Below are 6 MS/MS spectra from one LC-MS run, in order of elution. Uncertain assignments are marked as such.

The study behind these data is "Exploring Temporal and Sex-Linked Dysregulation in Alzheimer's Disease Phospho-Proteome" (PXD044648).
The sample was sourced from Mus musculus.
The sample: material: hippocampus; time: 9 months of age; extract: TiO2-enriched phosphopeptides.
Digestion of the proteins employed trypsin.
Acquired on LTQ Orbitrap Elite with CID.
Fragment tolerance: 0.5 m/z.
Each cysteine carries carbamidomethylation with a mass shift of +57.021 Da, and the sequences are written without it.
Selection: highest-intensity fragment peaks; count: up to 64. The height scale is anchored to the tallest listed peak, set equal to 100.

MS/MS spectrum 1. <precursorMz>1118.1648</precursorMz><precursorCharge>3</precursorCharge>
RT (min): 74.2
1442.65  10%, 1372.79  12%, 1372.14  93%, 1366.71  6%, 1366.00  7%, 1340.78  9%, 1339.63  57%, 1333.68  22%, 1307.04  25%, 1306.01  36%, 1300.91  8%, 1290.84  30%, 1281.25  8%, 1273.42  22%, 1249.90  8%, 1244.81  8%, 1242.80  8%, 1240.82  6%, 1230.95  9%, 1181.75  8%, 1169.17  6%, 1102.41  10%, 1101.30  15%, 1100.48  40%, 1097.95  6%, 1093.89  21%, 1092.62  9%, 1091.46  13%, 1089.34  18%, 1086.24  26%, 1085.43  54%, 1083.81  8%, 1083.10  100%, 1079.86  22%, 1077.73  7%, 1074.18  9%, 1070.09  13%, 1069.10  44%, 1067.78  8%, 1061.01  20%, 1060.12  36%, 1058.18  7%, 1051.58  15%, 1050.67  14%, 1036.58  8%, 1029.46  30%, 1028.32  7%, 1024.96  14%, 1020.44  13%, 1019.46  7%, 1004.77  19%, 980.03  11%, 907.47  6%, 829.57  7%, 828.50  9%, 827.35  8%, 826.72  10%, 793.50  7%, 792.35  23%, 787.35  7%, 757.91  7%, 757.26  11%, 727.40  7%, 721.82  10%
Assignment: no peptide assigned
Precursor neutral mass: 3351.473 Da

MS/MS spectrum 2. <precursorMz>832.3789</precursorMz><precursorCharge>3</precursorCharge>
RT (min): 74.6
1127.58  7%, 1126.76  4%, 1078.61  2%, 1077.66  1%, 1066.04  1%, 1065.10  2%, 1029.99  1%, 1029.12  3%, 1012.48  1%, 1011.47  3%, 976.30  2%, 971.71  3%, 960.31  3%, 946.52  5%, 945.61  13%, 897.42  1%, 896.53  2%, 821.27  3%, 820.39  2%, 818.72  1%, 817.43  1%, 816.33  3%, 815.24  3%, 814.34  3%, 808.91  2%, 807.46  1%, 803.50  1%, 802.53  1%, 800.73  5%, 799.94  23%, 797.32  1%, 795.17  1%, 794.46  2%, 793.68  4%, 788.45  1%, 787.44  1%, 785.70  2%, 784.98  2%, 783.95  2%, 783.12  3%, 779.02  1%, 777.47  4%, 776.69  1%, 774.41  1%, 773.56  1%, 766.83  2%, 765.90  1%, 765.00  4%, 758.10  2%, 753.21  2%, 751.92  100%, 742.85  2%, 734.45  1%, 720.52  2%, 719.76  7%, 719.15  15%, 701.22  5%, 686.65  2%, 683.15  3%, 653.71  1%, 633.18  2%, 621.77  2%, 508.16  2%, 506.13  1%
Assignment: LEPVS(ph)PPS(ph)PPHADPELELAPSR
How sure: low
Precursor neutral mass: 2494.115 Da
Ion assignments: 719.15 = y20-H3PO4+++; 751.92 = y20+++; 765.00 = y14++; 799.94 = p-H3PO4+++; 945.61 = y17++; 1011.47 = y9; 1012.48 = y9 isotope; 1029.12 = y18++; 1126.76 = y10

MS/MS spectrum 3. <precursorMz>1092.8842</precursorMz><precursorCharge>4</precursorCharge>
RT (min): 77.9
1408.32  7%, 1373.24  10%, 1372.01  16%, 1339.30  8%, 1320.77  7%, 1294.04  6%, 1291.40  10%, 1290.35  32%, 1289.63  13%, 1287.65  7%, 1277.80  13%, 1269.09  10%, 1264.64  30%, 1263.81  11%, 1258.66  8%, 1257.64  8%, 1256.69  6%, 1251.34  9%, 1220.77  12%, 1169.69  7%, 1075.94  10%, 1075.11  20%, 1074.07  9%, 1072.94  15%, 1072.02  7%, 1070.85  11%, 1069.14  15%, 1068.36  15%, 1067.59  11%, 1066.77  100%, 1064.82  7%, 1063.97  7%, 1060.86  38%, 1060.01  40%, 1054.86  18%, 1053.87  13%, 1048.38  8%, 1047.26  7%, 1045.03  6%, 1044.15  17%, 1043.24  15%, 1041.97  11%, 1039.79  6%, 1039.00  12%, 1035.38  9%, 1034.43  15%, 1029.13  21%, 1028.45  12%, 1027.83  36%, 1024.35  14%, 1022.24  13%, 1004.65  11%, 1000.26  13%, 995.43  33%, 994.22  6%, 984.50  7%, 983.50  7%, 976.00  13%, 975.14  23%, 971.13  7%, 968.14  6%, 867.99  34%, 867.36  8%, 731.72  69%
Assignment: no peptide assigned
Precursor neutral mass: 4367.508 Da

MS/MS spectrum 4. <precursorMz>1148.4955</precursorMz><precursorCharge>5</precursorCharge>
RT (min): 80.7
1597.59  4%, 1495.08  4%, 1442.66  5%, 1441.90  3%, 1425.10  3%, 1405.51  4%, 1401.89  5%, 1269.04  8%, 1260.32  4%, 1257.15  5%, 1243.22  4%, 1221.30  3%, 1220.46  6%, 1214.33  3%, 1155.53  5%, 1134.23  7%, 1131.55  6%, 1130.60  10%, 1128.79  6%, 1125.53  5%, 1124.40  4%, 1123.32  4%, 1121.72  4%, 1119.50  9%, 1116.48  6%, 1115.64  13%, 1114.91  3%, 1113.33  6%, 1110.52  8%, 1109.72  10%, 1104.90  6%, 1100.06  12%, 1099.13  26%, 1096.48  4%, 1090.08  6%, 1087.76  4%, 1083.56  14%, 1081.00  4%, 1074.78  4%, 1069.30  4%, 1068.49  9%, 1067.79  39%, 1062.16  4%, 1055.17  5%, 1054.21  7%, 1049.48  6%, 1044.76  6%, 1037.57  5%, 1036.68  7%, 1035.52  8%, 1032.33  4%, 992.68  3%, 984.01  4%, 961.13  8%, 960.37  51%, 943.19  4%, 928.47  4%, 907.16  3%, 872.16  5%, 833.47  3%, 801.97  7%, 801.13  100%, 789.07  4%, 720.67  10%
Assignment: none found
Precursor neutral mass: 5737.441 Da

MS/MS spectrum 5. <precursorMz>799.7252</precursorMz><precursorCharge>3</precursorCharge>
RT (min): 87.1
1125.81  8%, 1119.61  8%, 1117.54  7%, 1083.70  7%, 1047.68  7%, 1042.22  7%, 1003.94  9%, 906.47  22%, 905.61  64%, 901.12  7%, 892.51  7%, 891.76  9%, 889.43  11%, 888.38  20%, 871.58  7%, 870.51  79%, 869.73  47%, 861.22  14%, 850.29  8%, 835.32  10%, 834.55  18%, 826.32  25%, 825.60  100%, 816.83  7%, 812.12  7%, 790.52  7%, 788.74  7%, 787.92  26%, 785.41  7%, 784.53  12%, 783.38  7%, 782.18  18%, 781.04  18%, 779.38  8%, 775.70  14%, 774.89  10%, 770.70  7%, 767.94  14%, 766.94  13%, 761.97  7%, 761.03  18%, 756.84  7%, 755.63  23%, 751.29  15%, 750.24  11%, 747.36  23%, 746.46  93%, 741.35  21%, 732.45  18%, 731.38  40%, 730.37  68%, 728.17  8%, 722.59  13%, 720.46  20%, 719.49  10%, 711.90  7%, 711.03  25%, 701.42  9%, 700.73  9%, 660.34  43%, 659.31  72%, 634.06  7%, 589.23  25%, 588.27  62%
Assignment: T(ph)IDTSPPVDIFATASAAAPVSSAK
How sure: fairly high
PTMs: phosphorylation on T1
Elemental formula: C102H166N25O39P
Precursor mass error: +1.1 ppm
Backbone bonds with an ion: 5 of 23
Precursor neutral mass: 2396.154 Da
Residues whose order the peaks leave open: T1-I10, F11-A14, S15-A16, P19-K24
Ion assignments: 588.27 = y6; 589.23 = y6 isotope; 659.31 = y7; 730.37 = y8; 731.38 = y8 isotope; 746.46 = b14-H2O++; 755.63 = b14++; 825.60 = b16-H2O++; 834.55 = b16++; 869.73 = b17++; 888.38 = y10; 889.43 = y10 isotope; 905.61 = b18++; 1119.61 = b10

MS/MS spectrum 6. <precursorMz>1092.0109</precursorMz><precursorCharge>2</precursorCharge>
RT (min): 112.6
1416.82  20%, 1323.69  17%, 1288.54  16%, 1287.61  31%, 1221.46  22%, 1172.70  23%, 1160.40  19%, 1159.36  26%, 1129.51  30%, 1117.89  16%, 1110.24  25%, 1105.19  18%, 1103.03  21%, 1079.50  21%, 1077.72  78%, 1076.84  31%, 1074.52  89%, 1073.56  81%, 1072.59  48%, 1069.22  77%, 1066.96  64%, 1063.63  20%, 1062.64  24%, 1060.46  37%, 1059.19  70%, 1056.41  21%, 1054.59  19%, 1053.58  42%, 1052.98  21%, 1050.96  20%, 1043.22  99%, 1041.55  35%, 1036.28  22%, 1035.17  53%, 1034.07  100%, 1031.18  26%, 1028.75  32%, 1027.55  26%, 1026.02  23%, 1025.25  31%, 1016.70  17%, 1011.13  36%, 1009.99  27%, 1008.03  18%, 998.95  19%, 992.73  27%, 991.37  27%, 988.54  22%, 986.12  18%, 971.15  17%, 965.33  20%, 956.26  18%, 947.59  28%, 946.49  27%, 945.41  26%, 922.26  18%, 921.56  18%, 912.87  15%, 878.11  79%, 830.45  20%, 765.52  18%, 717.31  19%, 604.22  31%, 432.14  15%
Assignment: S(ph)SSSPELQTLQDILGDLGDK
How sure: medium
Next best: SSSS(ph)PELQTLQDILGDLGDK (very low); SS(ph)SSPELQTLQDILGDLGDK (very low); SSS(ph)SPELQTLQDILGDLGDK (very low)
Precursor neutral mass: 2182.007 Da
Ion assignments (first sequence): 432.14 = y4; 604.22 = y6; 717.31 = y7; 830.45 = y8; 878.11 = y16++; 921.56 = y17++; 945.41 = y9; 1043.22 = p-H3PO4++; 1056.41 = y10-NH3; 1073.56 = y10; 1110.24 = b10; 1221.46 = b11-NH3; 1287.61 = y12; 1288.54 = y12 isotope